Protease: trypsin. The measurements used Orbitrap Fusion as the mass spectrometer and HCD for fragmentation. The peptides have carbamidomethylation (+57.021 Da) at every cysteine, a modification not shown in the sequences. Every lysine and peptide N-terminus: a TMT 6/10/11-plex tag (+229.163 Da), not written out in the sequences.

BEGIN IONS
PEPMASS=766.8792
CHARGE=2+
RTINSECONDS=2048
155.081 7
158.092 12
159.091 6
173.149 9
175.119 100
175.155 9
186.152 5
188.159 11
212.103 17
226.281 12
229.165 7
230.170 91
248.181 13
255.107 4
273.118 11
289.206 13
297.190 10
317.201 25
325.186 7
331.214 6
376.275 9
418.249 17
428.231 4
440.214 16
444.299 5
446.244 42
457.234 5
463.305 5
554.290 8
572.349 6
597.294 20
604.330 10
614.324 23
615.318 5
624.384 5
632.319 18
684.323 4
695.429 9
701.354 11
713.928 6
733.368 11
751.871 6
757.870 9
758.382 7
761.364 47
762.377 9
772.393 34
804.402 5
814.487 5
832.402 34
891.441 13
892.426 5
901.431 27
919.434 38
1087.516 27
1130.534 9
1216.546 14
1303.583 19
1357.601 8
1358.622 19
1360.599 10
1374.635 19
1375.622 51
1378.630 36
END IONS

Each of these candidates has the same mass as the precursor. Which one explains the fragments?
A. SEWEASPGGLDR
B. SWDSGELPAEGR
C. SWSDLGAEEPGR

Final answer: A, SEWEASPGGLDR.

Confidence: 99%
Labelled peaks: 175.119 [y(1)+], 614.324 [y(6)+], 701.354 [y(7)+], 772.393 [y(8)+], 901.431 [y(9)+], 1087.516 [y(10)+], 1216.546 [y(11)+], 317.201 [b(1)+], 446.244 [b(2)+], 632.319 [b(3)+], 761.364 [b(4)+], 832.402 [b(5)+], 919.434 [b(6)+], 1130.534 [b(9)+], 158.092 [y(1)-NH3+], 273.118 [y(2)-NH3+], 597.294 [y(6)-NH3+], 684.323 [y(7)-NH3+], 428.231 [b(2)-H2O+], 289.206 [a(1)+], 418.249 [a(2)+], 604.330 [a(3)+], 733.368 [a(4)+], 804.402 [a(5)+], 891.441 [a(6)+], 757.870 [parent-H2O++], 155.081 [internal PG], 212.103 [internal PGG], 325.186 [internal PGGL], 440.214 [internal PGGLD], 159.091 [imm(W)], 230.170 [cleaved tag]